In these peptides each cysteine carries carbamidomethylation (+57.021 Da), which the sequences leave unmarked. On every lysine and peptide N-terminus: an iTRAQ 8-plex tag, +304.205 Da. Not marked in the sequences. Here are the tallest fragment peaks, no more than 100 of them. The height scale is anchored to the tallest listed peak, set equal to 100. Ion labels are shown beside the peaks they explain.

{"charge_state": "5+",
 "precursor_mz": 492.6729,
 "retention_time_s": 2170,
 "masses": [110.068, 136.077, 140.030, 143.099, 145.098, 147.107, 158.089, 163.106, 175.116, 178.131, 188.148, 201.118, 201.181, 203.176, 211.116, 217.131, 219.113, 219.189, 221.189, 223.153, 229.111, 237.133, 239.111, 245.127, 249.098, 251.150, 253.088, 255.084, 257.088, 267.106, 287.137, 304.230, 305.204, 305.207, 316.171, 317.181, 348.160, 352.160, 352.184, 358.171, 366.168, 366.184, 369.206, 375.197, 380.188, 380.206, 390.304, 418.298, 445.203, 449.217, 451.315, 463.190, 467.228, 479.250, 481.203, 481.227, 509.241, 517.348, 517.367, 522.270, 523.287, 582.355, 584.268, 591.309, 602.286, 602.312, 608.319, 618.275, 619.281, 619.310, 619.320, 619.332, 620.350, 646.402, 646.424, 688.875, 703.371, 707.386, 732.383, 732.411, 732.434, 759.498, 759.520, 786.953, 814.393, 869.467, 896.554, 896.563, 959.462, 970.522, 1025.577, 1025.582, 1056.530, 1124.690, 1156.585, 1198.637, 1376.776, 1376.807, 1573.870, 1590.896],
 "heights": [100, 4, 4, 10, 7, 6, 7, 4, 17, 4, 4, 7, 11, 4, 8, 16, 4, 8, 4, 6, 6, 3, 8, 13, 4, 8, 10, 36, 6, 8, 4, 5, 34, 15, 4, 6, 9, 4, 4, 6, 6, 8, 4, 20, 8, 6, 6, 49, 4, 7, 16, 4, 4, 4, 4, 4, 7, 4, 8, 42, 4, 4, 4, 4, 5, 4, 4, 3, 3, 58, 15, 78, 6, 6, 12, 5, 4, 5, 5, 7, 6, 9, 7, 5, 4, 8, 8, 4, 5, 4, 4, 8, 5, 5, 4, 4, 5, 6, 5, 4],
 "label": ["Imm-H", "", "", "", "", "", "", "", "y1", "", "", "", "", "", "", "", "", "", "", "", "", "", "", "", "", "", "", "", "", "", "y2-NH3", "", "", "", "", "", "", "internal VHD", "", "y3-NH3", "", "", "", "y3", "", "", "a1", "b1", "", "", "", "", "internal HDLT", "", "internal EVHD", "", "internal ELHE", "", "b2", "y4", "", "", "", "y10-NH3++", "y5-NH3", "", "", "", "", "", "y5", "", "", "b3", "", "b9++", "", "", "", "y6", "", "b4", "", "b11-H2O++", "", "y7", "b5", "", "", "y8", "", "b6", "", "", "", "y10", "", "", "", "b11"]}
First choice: LVELHEVHDLTHLPFAER (0.99)
Modifications: only the fixed ones; Monoisotopic mass: 2458.3275 Da; Mass error: +0.2 ppm; Explained intensity: 37%; Bonds covered: 15 of 17

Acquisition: The sample was sourced from Arachis hypogaea. Conditions of this sample: run type: fraction series; material: shell; extract: high-pH reversed-phase peptide fraction; itraq channels: mixed treatment conditions. The sample was digested using trypsin. Instrument used: TripleTOF 5600.